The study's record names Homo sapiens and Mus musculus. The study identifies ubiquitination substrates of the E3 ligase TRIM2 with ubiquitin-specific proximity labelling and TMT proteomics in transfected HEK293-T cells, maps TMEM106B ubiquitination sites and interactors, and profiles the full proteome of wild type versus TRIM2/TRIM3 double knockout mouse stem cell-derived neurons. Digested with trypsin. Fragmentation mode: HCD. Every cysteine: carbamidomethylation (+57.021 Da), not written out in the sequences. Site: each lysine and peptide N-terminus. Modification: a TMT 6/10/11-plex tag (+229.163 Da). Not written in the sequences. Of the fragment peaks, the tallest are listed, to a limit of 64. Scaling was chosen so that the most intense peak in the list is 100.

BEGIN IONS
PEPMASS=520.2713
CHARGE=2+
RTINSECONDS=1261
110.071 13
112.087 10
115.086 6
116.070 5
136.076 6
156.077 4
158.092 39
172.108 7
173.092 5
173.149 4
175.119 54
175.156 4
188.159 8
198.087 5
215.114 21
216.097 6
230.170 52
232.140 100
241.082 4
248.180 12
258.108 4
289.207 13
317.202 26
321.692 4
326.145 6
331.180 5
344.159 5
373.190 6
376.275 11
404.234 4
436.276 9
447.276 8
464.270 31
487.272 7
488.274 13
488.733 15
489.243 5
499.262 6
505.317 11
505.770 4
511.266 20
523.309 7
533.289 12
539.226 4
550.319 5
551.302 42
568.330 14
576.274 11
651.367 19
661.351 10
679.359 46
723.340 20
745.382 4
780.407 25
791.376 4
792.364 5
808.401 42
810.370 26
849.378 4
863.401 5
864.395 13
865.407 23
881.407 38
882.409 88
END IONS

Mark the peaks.
112.09 -> imm. R-NH3; 158.09 -> y1-NH3; 175.12 -> y1; 198.09 -> SQ-H2O internal; 215.11 -> y2-NH3; 216.10 -> SQ internal; 230.17 -> whole tag; 232.14 -> y2; 258.11 -> QE internal; 289.21 -> a1; 317.20 -> b1; 344.16 -> y3-NH3; 436.28 -> a2; 464.27 -> b2; 489.24 -> y4; 511.27 -> prec-H2O++; 523.31 -> a3; 533.29 -> b3-H2O; 551.30 -> b3; 576.27 -> y5; 651.37 -> a4; 661.35 -> b4-H2O; 679.36 -> b4; 723.34 -> y6; 780.41 -> a5; 791.38 -> b5-NH3; 808.40 -> b5

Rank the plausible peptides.
SFSQEGR
Reliability: near certain

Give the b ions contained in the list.
b1, b2, b3, b4 and b5.

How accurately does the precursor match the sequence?
The mass error is -1.6 ppm, as the calculated m/z is 520.2721.